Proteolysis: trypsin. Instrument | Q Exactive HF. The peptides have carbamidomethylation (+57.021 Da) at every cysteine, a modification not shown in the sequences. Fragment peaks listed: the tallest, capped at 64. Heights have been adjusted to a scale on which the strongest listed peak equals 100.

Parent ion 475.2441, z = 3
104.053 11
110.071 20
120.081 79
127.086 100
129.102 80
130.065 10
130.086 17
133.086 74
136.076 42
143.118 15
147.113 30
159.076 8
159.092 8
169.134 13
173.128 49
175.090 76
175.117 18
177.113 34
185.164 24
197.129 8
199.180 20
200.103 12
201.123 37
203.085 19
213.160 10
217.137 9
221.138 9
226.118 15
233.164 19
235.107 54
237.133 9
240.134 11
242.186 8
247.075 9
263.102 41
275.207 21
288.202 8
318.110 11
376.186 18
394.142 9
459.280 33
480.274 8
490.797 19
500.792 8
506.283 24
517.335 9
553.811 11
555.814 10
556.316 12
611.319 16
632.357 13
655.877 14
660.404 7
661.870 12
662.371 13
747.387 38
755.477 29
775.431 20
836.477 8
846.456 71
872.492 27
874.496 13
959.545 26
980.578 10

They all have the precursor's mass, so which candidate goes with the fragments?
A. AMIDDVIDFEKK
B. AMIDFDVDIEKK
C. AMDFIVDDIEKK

Which one? C, AMDFIVDDIEKK. In terms of matched b and y ions, the counts are 4 for A, 7 for B and 12 for C.

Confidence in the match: 0.99
What each peak is: 147.113 is y1, 275.207 is y2, 517.335 is y4, 632.357 is y5, 747.387 is y6, 846.456 is y7, 959.545 is y8, 480.274 is y8++, 553.811 is y9++, 611.319 is y10++, 203.085 is b2, 318.110 is b3, 129.102 is y1-H2O, 130.086 is y1-NH3, 175.090 is a2, 376.186 is int. DFI, 394.142 is int. MDF, 104.053 is immonium M, 120.081 is immonium F